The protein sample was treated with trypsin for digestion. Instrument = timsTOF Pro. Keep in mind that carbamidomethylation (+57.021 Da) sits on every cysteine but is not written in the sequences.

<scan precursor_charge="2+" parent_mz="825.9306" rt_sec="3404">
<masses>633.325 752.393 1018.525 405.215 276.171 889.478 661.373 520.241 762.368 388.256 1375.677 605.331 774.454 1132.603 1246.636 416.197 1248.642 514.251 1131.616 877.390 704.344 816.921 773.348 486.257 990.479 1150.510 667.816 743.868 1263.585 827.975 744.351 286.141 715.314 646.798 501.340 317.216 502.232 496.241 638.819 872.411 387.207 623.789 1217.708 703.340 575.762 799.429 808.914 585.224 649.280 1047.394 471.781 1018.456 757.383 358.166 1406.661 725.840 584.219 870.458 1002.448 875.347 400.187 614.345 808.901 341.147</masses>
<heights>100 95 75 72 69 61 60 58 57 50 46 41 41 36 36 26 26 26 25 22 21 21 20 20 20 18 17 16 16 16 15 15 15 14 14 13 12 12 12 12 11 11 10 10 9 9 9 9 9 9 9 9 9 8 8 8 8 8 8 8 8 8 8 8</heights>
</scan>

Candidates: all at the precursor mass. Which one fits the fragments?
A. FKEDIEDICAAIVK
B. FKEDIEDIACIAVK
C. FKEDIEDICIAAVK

(C)
Matched b and y fragment ions: 20 for A, 18 for B and 23 for C.

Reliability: 99%
Matched peaks: y3+ at 317.216, y4+ at 388.256, y5+ at 501.340, y6+ at 661.373, y7+ at 774.454, y8+ at 889.478, y9+ at 1018.525, y10+ at 1131.616, y11+ at 1246.636, y12+ at 1375.677, y13++ at 752.393, b2+ at 276.171, b3+ at 405.215, b4+ at 520.241, b5+ at 633.325, b6+ at 762.368, b7+ at 877.390, b8+ at 990.479, b9+ at 1150.510, b9++ at 575.762, b10+ at 1263.585, b11++ at 667.816, b12++ at 703.340, b3-H2O+ at 387.207, b4-H2O+ at 502.232, b6-H2O+ at 744.351, b10-NH3++ at 623.789, b13-H2O++ at 743.868, a5+ at 605.331, parent-H2O++ at 816.921, internal-CIAA at 416.197, internal-KEDI at 486.257